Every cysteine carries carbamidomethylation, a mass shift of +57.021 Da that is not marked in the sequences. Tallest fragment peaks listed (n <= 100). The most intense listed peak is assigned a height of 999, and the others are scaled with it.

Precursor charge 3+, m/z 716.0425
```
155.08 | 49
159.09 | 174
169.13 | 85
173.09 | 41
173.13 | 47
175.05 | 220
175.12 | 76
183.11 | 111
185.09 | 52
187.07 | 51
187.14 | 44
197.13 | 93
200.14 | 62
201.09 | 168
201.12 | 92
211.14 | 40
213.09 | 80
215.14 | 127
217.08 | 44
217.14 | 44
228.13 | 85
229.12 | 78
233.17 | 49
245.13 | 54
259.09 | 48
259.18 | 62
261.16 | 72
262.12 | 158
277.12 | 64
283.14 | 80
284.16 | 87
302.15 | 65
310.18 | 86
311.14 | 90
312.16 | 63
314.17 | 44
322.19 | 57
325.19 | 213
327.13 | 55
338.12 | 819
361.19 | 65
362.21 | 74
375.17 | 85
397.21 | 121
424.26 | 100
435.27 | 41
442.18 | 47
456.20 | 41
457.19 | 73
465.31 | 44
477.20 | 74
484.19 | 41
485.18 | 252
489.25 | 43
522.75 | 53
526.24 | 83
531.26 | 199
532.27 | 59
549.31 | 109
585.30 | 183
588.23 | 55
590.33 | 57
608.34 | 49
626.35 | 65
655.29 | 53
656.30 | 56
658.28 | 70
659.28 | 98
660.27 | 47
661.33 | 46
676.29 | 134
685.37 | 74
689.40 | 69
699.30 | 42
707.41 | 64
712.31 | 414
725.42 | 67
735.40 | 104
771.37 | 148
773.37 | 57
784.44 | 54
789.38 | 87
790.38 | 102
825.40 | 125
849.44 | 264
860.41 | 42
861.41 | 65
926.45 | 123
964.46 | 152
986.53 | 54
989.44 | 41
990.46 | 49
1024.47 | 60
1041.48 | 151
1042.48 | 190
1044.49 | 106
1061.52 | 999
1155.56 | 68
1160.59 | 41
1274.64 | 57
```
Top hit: VTTPVQVFNVPDNWNLFR
Match confidence: secure, 99%
Mods: none | Formula: C100H148N26O27 | Theoretical neutral mass: 2145.1007 Da | Share of listed intensity explained: 33% | Bonds covered: 13 of 17 | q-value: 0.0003 | Measured neutral mass: 2145.106 Da | Residues whose order the peaks leave open: V1-T2, T3-Q6
Annotated peaks: 159.09 is immonium W | 173.13 is a2 | 175.12 is y1 | 183.11 is b2-18 | 201.12 is b2 | 284.16 is b3-18 | 312.16 is VPD internal | 322.19 is y2 | 325.19 is PVQ internal | 327.13 is PDN internal | 361.19 is VFN internal | 435.27 is y3 | 522.75 is y8-17^2 | 531.26 is y8^2 | 549.31 is y4 | 608.34 is b6-18 | 626.35 is b6 | 707.41 is b7-18 | 725.42 is b7 | 735.40 is y5 | 849.44 is y6 | 964.46 is y7 | 986.53 is b9 | 1044.49 is y8-17 | 1061.52 is y8 | 1160.59 is y9 | 1274.64 is y10
Another precursor seems to contribute: QAFEEAIAELDTLGEESYK/3 at m/z 715.01, with 310.18 is y2 | 397.21 is y3 | 655.29 is y5 | 676.29 is b6 | 712.31 is y6 | 789.38 is b7 | 825.40 is y7 | 926.45 is y8 | 1041.48 is y9

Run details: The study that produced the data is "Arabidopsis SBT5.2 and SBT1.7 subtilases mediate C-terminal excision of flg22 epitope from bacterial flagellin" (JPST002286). Experimental condition: organism: Arabidopsis thaliana; strain: Columbia; material: leaf apoplastic fluid; genotype: wild type; extract: Lys-C/trypsin digest. Protease for the digest: trypsin. Fragmentation was carried out by HCD, with Q Exactive as the instrument.